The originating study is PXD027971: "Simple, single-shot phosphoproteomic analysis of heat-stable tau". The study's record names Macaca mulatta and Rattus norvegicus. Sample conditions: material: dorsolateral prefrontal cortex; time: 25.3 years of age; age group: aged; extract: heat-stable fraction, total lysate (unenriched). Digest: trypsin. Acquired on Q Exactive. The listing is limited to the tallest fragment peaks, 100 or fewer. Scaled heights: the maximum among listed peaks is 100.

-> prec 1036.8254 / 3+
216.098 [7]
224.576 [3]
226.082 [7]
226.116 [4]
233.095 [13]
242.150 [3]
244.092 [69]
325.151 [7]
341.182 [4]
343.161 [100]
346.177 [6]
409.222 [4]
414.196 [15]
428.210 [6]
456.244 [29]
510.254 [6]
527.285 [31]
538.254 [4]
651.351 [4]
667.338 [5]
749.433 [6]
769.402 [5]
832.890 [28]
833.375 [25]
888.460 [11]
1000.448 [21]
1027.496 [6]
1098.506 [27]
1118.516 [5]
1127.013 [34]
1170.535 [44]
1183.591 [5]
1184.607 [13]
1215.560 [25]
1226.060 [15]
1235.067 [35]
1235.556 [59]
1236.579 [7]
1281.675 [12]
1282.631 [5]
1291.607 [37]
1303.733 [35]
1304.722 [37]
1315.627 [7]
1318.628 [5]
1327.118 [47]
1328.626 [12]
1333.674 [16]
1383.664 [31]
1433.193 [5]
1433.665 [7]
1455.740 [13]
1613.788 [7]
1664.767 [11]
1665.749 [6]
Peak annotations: 1333.674 = y12 | 667.338 = y12^2+ | 1664.767 = y15 | 832.890 = y15^2+ | 1000.448 = y18^2+ | 1098.506 = y20^2+ | 1127.013 = y21^2+ | 1170.535 = y22^2+ | 1235.067 = y23^2+ | 1291.607 = y24^2+ | 1327.118 = y25^2+ | 1383.664 = y26^2+ | 1433.193 = y27^2+ | 244.092 = b2 | 343.161 = b3 | 456.244 = b4 | 527.285 = b5 | 769.402 = b7 | 1118.516 = y21-NH3^2+ | 1226.060 = y23-H2O^2+ | 226.082 = b2-H2O | 325.151 = b3-H2O | 510.254 = b5-NH3 | 216.098 = a2 | 341.182 = int(SGPV)
Candidate sequences:
1. NEVIAIESGPVGYDSEDELEESRGTLGSR (prob. 90%)
Modifications: none; Calculated mass: 3107.4531 Da; Intensity explained: 63%; Bonds covered: 11 of 28; Precursor neutral mass: 3107.454 Da